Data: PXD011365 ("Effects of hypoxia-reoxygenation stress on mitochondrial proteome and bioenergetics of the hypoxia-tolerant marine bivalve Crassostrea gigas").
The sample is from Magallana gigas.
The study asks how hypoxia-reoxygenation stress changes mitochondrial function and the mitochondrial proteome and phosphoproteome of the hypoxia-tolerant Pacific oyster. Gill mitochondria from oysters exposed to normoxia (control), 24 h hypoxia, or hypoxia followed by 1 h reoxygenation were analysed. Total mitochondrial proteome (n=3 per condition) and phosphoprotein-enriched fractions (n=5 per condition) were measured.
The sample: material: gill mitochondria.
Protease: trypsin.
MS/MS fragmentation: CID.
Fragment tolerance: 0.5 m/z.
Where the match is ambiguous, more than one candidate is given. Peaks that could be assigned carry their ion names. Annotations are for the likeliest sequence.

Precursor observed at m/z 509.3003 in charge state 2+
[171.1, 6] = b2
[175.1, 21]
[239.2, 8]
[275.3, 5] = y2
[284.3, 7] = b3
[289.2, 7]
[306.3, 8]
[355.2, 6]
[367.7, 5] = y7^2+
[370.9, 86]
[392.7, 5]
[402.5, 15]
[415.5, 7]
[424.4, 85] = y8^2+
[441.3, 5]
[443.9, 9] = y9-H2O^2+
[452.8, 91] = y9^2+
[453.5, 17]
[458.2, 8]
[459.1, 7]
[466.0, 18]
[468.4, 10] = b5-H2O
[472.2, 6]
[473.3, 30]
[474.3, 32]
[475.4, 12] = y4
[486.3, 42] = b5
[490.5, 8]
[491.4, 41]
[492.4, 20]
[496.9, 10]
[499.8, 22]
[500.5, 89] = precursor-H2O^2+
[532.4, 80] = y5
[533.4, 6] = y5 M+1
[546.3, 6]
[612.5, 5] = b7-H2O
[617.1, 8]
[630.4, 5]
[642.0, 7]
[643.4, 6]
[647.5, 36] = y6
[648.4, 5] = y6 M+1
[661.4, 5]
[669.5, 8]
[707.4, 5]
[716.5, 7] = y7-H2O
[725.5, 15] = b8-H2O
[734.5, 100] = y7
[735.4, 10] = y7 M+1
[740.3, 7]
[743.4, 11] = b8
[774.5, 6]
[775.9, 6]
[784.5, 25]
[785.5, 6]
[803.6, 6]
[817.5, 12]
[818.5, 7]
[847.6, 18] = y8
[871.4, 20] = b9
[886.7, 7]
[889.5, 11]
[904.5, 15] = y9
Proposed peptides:
#1 LGLSDGSIKK, 99%
Modified residues: none
Formula: C44H80N12O15
Calculated mass: 1016.5866 Da
Error: -0.6 ppm
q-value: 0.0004